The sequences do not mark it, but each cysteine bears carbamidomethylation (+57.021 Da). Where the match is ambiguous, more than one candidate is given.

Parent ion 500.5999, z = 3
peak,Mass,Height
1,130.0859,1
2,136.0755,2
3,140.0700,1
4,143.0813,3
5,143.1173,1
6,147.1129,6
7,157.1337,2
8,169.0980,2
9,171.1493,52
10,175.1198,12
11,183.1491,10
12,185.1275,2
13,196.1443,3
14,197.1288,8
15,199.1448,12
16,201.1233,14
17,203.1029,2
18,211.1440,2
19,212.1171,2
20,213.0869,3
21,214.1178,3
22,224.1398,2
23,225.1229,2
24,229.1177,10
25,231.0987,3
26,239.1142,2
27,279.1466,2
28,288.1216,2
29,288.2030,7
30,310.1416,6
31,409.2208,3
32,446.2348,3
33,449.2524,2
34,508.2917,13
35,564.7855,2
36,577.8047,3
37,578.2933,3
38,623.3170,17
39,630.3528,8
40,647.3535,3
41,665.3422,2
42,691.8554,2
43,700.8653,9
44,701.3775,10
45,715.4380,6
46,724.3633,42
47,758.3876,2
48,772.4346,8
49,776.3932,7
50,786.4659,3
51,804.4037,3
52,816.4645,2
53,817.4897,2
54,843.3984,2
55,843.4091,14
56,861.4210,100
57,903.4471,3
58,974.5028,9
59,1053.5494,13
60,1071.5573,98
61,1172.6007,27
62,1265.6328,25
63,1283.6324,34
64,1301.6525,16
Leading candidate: VVETPIHTDVSFR
Probability correct: 0.99
Chemical formula: C67H106N18O21
Calculated monoisotopic mass: 1498.7780 Da
Bond coverage: 11 of 12
Protein match: Uncharacterized protein LOC113494697 (LOC113494697, A0A7E5VL53)
Position in protein: 2300-2312
Stretches of unproven order: S11-F12
Annotated peaks: 171.1493 [a_2] | 175.1198 [y_1] | 183.1491 [PI-28 internal] | 199.1448 [b_2] | 201.1233 [VE-28 internal] | 203.1029 [ET-28 internal] | 211.1440 [PI internal] | 213.0869 [ET-18 internal] | 229.1177 [VE internal] | 231.0987 [ET internal] | 239.1142 [HT internal] | 409.2208 [y_3] | 449.2524 [TPIH internal] | 508.2917 [y_4] | 577.8047 [y_10-18^2] | 578.2933 [y_10-17^2] | 623.3170 [y_5] | 691.8554 [y_12-18^2] | 700.8653 [y_12^2] | 724.3633 [y_6] | 843.4091 [y_7-18] | 861.4210 [y_7] | 974.5028 [y_8] | 1053.5494 [y_9-18] | 1071.5573 [y_9] | 1172.6007 [y_10] | 1283.6324 [y_11-18] | 1301.6525 [y_11]

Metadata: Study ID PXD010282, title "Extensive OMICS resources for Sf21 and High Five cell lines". Organisms in this study: Spodoptera frugiperda and Trichoplusia ni. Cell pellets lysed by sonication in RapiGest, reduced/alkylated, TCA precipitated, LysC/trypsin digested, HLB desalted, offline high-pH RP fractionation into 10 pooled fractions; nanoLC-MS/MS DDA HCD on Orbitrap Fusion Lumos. Conditions of this sample: strain: High Five; material: cells; extract: tryptic peptides, high pH reversed-phase prefractionated; method: MaxQuant Andromeda peak list, HCD FTMS. The protease here was trypsin. Fragments with a clear isotope pattern were recalculated as singly charged ions.